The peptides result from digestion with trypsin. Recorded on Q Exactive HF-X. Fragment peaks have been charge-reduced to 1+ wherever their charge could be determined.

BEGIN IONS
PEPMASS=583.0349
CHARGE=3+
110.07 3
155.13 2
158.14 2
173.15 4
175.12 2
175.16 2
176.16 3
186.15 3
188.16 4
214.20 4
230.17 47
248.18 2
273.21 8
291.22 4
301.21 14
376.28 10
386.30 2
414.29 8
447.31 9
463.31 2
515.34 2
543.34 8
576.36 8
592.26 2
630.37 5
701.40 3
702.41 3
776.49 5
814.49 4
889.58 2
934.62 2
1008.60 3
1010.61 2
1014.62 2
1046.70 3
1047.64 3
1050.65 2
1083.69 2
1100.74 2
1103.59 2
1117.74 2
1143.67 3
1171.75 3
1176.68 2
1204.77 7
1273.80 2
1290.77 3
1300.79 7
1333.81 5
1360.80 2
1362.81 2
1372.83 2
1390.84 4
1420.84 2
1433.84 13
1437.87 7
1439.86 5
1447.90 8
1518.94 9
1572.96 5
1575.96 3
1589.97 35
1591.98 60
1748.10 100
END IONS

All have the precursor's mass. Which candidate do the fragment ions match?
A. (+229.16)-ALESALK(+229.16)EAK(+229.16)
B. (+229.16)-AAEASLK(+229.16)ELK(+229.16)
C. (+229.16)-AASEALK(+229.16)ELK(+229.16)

Candidate A, (+229.16)-ALESALK(+229.16)EAK(+229.16).

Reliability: 0.99
Fragment ions: 230.17 is whole tag, 273.21 is a1, 301.21 is b1, 376.28 is y1, 386.30 is a2, 414.29 is b2, 447.31 is y2, 515.34 is a3, 543.34 is b3, 576.36 is y3, 630.37 is b4, 701.40 is b5, 814.49 is b6, 1046.70 is y5, 1117.74 is y6, 1171.75 is b7, 1204.77 is y7, 1300.79 is b8, 1333.81 is y8